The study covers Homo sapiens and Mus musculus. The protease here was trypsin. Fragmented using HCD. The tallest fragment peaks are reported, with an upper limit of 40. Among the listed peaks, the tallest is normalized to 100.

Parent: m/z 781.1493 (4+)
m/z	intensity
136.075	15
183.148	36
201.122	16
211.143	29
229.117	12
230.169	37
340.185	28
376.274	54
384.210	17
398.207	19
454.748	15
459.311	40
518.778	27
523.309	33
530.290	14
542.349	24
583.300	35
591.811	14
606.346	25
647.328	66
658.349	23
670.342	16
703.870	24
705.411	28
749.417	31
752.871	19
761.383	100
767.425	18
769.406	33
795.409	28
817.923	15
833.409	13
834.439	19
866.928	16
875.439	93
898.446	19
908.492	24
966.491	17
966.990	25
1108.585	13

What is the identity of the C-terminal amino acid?
Lysine, K.

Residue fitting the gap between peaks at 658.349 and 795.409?
The gap amounts to 137.060; the matching residue is histidine (H) at residue mass 137.059.

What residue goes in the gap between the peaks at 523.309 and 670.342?
The residue mass of methionine (M) with oxidation is 147.035, which matches the gap of 147.033.

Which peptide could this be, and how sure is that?
[+229.1629]-YHQHLQEQLDLDLSPLEYM[+15.9949]M[+15.9949]K[+229.1629]
Probability correct: 0.99

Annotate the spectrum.
136.075  Y immonium
183.148  int(PL-28)
201.122  int(LS)
211.143  int(PL)
229.117  int(LD)
230.169  intact tag
340.185  int(PLE)
376.274  y1
398.207  b4^2+
454.748  b5^2+
459.311  y2-64
518.778  b6^2+
523.309  y2
530.290  b2
583.300  b7^2+
606.346  y3-64
647.328  b8^2+
658.349  b3
670.342  y3
703.870  b9^2+
752.871  b10-17^2+
761.383  b10^2+
769.406  y4-64
795.409  b4
817.923  b11^2+
833.409  y4
866.928  b12-17^2+
875.439  b12^2+
898.446  y5-64
908.492  b5
966.491  b14-18^2+
966.990  b14-17^2+
1108.585  y7-64

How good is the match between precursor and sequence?
Calc. m/z 781.1489, error +0.5 ppm.